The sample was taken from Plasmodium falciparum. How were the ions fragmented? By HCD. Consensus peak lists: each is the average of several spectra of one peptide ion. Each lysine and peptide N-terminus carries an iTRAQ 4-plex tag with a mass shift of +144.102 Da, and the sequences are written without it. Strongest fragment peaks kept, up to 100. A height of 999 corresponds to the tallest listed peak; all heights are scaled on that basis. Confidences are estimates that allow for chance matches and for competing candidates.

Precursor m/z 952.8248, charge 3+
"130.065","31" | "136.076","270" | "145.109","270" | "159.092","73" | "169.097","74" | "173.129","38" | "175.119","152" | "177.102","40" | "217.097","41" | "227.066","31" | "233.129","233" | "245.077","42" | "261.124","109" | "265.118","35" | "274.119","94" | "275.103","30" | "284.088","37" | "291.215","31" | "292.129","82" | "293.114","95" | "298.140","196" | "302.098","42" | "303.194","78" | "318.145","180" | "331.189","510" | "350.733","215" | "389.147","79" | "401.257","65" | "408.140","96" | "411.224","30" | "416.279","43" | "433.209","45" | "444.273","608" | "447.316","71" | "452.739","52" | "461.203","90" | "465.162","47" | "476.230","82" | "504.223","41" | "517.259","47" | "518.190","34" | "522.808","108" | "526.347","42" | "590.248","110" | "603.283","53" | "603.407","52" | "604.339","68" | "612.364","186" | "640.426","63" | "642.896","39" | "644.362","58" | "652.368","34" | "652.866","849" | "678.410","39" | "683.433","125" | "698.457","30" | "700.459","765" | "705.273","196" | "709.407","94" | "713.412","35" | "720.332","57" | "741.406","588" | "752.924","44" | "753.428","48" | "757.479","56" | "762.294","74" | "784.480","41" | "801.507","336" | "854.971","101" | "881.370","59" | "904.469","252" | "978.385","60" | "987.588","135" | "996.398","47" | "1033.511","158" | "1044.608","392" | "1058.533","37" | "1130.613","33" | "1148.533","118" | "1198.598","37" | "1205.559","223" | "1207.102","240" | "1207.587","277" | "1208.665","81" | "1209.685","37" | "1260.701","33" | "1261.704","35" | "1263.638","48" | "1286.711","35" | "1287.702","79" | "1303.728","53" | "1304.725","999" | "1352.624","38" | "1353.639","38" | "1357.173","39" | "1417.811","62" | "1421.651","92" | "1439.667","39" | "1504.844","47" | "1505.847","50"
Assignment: WLPAEYEDGFSLPYGWTPGVKR, almost certain
PTMs: only the fixed ones
Bonds covered: 19 of 21
Residues the ladder does not order: P3-A4, G19-V20
Peak identities: Y immonium 136.076, cleaved tag 145.109, W immonium 159.092, internal PA 169.097, y1 175.119, internal ED-H2O 227.066, internal PY-CO 233.129, internal ED 245.077, internal PY 261.124, internal EY-CO 265.118, internal GFS-H2O 274.119, internal EY-H2O 275.103, internal EDG-H2O 284.088, internal GFS 292.129, internal EY 293.114, internal PAE 298.140, internal EDG 302.098, a1 303.194, internal PYG 318.145, b1 331.189, y5(2+) 350.733, y6(2+) 401.257, internal YED 408.140, internal LPAE 411.224, a2 416.279, b2 444.273, y2 447.316, internal PAEY 461.203, internal YEDG 465.162, internal PYGW 504.223, y8(2+) 522.808, internal PGVK 526.347, internal PAEYE 590.248, y4 603.407, y9(2+) 604.339, b4 612.364, y10(2+) 652.866, y5-NH3 683.433, y5 700.459, internal PAEYED 705.273, y11(2+) 709.407, a5 713.412, b5 741.406, y12(2+) 752.924, y12(2+) iso1 753.428, y6-NH3 784.480, y6 801.507, y14(2+) 854.971, b6 904.469, y7 987.588, b7 1033.511, y8 1044.608, y17(2+) 1058.533, b8 1148.533, y20-NH3(2+) 1198.598, b9 1205.559, y20(2+) 1207.102, y20(2+) iso1 1207.587, y21(2+) 1263.638, y10-H2O 1286.711, y10-NH3 1287.702, y10 1304.725, b10 1352.624, b10 iso1 1353.639, y11 1417.811, b11-H2O 1421.651, b11 1439.667, y12 1504.844, y12 iso1 1505.847